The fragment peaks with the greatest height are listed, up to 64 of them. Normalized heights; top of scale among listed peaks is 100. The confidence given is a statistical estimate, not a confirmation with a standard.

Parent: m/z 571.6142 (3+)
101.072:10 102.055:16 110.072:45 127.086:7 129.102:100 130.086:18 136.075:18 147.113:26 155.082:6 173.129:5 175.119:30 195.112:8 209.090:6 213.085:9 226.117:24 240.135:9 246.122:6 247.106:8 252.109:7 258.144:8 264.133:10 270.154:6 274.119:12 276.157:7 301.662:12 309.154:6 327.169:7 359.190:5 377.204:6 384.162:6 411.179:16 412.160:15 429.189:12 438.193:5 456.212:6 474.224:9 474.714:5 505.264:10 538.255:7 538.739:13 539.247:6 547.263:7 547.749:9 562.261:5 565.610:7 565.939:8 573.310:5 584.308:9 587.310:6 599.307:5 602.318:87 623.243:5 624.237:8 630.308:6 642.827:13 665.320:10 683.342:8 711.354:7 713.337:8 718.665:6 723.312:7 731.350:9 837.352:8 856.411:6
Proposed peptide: QYHPDVNKEPGATEK
Chance of being right: 99%
Elemental formula: C74H113N21O26
Calculated mass: 1711.8166 Da
Error: +2.5 ppm
Matched intensity: 73%
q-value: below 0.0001
Order taken from the database: Q1-Y2, P4-E9, G11-A12
Ions assigned: {"y1 +K": 147.113, "y2 +E": 276.157, "y3 +T": 377.204, "y5 +GA": 505.264, "y6 +P": 602.318, "y6++": 301.662, "y12++": 642.827, "y13++ +H": 711.354, "b3 +QYH": 429.189, "y1-H2O": 129.102, "y1-NH3": 130.086, "y2-H2O": 258.144, "y3-H2O": 359.190, "y6-H2O": 584.308, "b2-H2O": 274.119, "b3-H2O": 411.179, "b3-NH3": 412.160, "b5-NH3": 624.237, "b6-NH3": 723.312, "b7-NH3": 837.352, "b9-H2O++": 547.263, "b9-NH3++": 547.749, "a1": 101.072, "a2": 264.133, "precursor-H2O+++": 565.610, "precursor-NH3+++": 565.939, "internal PG-CO": 127.086, "internal PG": 155.082, "internal PD": 213.085, "internal PGA": 226.117, "internal PGAT": 327.169, "internal PGATE": 456.212, "internal PDVNKE": 683.342, "imm E": 102.055, "imm H": 110.072, "imm Y": 136.075}

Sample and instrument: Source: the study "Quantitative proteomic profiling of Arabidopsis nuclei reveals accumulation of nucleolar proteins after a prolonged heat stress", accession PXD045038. The sample was prepared from Arabidopsis thaliana. Conditions of this sample: strain: Col-0; material: seedling nuclei; time: 15-day-old seedlings; medium: MS medium with 1% sucrose; extract: nuclear protein extract. Digestion enzyme: trypsin. MS/MS acquired on Q Exactive Plus.